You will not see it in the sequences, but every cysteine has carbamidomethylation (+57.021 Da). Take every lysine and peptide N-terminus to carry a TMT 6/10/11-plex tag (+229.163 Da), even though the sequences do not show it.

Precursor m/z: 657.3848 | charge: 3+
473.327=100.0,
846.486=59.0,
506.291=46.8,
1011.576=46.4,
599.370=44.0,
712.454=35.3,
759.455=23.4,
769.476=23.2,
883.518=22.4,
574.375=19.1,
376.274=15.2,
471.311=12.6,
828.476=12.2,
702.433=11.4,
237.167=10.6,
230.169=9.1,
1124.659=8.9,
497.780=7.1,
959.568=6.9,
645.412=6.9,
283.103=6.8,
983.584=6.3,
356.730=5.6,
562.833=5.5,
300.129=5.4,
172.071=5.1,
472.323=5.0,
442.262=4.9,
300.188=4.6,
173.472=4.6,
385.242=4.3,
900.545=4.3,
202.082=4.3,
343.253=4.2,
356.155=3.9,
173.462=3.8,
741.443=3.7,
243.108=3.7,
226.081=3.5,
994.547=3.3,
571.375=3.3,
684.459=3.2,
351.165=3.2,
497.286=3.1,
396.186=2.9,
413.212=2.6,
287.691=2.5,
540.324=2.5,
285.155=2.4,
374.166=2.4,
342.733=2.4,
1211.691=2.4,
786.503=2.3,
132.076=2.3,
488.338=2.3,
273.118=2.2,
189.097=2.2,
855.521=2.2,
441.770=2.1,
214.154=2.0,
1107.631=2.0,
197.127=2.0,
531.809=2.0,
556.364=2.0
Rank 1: LQQIGNQISGGATPK
Estimated confidence: firm, 99%
Competing matches: none in contention
PTMs: only the fixed ones; Theoretical neutral mass: 1969.1362 Da; Precursor mass error: -1.9 ppm; Explained intensity: 79%; Bonds covered: 14 of 14; Protein: acetyl-CoA C-acyltransferase (CTHT_0042470, G0SAJ1); Position in protein: 7-21; Protein's organism: Chaetomium thermophilum; Measured neutral mass: 1969.133 Da
Explained peaks: 473.33 -> y2 | 846.49 -> y7 | 1011.58 -> b7 | 599.37 -> b3 | 712.45 -> b4 | 759.46 -> y6 | 769.48 -> b5 | 883.52 -> b6 | 574.38 -> y3 | 376.27 -> y1 | 471.31 -> b2 | 828.48 -> y7-H2O | 702.43 -> y5 | 237.17 -> y2^2 | 230.17 -> intact tag | 1124.66 -> b8 | 959.57 -> y8 | 645.41 -> y4 | 983.58 -> a7 | 300.13 -> int. GNQ | 172.07 -> int. GN | 202.08 -> int. SGG | 343.25 -> b1 | 741.44 -> y6-H2O | 243.11 -> int. NQ | 994.55 -> b7-NH3 | 571.38 -> a3 | 684.46 -> a4 | 413.21 -> int. QIGN | 287.69 -> y3^2 | 285.16 -> int. IGN | 1211.69 -> b9 | 273.12 -> int. SGGA | 855.52 -> a6 | 1107.63 -> b8-NH3 | 556.36 -> y3-H2O

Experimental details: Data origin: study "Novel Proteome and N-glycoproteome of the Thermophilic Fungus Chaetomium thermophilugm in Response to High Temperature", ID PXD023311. Species of origin: Thermochaetoides thermophila. The sample: strain: CGMCC 3.17990; material: mycelium; medium: CCM medium; time: 3 days growth; temperature: 30, 50 and 55 °C mixed in one TMT set; fraction: 5. enzyme=trypsin. Instrument: Q Exactive Plus; fragmentation: HCD.